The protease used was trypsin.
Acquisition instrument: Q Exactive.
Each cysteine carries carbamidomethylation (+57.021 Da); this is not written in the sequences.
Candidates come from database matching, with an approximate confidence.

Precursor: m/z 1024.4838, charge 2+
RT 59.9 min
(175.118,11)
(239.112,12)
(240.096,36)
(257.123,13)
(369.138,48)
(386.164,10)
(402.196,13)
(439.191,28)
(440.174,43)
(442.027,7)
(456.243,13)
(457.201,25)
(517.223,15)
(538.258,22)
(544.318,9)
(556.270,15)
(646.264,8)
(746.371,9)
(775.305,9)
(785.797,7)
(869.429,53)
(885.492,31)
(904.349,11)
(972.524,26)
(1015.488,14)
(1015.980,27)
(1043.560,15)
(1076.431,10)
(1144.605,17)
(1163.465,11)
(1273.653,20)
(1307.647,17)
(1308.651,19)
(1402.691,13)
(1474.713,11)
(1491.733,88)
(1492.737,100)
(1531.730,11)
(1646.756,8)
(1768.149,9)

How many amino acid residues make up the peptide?
The peptide has 18 residues.

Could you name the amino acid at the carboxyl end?
The residue is arginine (R).

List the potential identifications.
KGTDDEEETASPMLQIQR
Conf.: 0.99

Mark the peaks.
175.118 y1; 402.196 b4; 517.223 b5; 544.318 y4; 646.264 b6; 775.305 b7; 885.492 y7; 904.349 b8; 972.524 y8; 1043.560 y9; 1076.431 b10; 1144.605 y10; 1163.465 b11; 1273.653 y11; 1402.691 y12; 1531.730 y13; 1646.756 y14
Looks chimeric with: QQEAVPSPNNLPASTGPPDK/2 at m/z 1024.01, with 257.123 b2; 386.164 b3; 456.243 y4; 457.201 b4; 556.270 b5; 869.429 y9; 1307.647 y13; 1491.733 y15